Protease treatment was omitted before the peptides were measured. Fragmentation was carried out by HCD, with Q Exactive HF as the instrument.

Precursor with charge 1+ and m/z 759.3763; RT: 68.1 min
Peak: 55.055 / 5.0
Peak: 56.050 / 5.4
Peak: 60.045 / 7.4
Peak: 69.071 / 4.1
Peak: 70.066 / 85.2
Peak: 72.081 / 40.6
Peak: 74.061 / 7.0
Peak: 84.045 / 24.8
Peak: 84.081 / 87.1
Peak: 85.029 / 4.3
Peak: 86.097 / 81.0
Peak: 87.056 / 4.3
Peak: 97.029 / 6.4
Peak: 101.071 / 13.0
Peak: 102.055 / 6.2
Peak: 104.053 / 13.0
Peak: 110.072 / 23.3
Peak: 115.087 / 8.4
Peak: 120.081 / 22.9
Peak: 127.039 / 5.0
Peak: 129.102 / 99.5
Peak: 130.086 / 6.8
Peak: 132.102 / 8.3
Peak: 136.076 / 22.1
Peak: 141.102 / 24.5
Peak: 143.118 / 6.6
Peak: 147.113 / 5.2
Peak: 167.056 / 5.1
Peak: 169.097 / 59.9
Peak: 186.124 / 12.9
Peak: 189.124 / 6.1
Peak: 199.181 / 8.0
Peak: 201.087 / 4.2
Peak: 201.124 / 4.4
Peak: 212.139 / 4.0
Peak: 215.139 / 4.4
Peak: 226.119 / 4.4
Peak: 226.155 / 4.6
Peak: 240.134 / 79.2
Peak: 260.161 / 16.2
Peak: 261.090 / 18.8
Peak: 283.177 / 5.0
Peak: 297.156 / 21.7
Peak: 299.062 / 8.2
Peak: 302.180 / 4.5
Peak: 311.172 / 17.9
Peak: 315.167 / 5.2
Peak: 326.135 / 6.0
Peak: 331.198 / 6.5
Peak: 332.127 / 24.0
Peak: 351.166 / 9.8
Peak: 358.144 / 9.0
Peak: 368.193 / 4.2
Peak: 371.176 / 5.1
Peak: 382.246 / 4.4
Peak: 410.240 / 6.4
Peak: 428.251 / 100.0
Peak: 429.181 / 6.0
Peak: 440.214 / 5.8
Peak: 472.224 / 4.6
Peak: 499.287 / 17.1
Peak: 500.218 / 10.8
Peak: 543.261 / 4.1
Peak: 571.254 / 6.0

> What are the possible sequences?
{"MEAPAAGL": "99%"}

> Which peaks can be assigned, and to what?
428.251 = y5+; 70.066 = P immonium; 86.097 = L/I immonium; 240.134 = int(APA); 84.045 = E-H2O immonium; 332.127 = b3+; 297.156 = int(PAAG); 261.090 = b2+; 311.172 = int(APAA); 499.287 = y6+; 260.161 = y3+; 104.053 = M immonium; 500.218 = b5+; 132.102 = y1+; 331.198 = y4+; 102.055 = E immonium; 189.124 = y2+; 571.254 = b6+; 429.181 = b4+; 472.224 = a5+; 543.261 = a6+

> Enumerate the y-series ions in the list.
y1, y2, y3, y4, y5 and y6.

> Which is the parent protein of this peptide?
Dolichyl-diphosphooligosaccharide--protein glycosyltransferase subunit 1 (RPN1, P04843), residues 1 to 8.

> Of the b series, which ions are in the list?
b2, b3, b4, b5 and b6.

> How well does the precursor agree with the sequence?
Using the theoretical m/z of 759.3706, one obtains an error of +7.6 ppm.